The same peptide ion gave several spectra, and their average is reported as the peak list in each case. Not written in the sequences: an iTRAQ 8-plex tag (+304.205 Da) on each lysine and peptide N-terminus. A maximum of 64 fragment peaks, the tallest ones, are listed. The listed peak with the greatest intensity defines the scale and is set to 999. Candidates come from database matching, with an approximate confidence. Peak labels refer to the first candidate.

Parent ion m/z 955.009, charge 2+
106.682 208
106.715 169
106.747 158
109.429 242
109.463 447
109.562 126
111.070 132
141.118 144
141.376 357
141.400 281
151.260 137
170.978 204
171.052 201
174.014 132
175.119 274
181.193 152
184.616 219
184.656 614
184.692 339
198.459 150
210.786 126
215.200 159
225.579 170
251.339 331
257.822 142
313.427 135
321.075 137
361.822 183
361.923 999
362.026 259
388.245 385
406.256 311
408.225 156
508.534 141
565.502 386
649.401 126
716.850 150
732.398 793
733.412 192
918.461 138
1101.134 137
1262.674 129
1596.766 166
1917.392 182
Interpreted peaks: y1 +R 175.119; y8 732.398; y10 +AD 918.461; b1 +T 406.256; y8 M+1 733.412
Ranking: {"TVQMVQADAASVGATR": 0.90}
Elemental formula: C72[13C]7H137N24[15N]O27S | Protein match: Cell division protein FtsZ homolog 2-1, chloroplastic (FTSZ2-1, O82533) | Location: 434-449 | Organism: Arabidopsis thaliana

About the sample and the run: The biological material was derived from Arabidopsis thaliana. The spectra were recorded with HCD fragmentation.